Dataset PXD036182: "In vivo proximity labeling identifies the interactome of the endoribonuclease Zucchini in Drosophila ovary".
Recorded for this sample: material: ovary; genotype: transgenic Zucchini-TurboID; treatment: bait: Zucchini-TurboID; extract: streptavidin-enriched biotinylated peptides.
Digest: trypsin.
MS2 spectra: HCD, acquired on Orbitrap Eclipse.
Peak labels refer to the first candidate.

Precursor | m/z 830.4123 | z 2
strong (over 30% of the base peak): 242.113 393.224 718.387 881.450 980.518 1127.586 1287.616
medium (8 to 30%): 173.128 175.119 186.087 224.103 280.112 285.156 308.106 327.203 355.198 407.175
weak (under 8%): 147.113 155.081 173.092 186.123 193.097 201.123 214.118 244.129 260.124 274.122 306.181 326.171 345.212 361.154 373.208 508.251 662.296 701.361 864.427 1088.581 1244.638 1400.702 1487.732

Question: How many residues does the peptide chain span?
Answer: Length: 14 residues.

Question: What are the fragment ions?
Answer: 155.081 -> b2-H2O; 173.092 -> b2; 173.128 -> internal SL-CO; 175.119 -> y1; 201.123 -> internal SL; 242.113 -> b3-H2O; 260.124 -> b3; 274.122 -> internal LC[Carbamidomethyl]; 280.112 -> internal C[Carbamidomethyl]F-CO; 308.106 -> internal C[Carbamidomethyl]F; 326.171 -> internal PLD; 345.212 -> a4; 355.198 -> b4-H2O; 361.154 -> internal SLC[Carbamidomethyl]; 373.208 -> b4; 393.224 -> y3; 407.175 -> internal C[Carbamidomethyl]FV; 508.251 -> y4; 662.296 -> b6-H2O; 701.361 -> y6-NH3; 718.387 -> y6; 864.427 -> y7-NH3; 881.450 -> y7; 980.518 -> y8; 1127.586 -> y9; 1287.616 -> y10; 1400.702 -> y11; 1487.732 -> y12

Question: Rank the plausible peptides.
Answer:
1) ATSLC[Carbamidomethyl]FVYPLDFAR (0.99)

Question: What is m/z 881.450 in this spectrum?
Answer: m/z 881.450 is identified as y7, representing the last 7 residues (YPLDFAR), charge 1+.

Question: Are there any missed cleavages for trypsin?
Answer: Count: 0.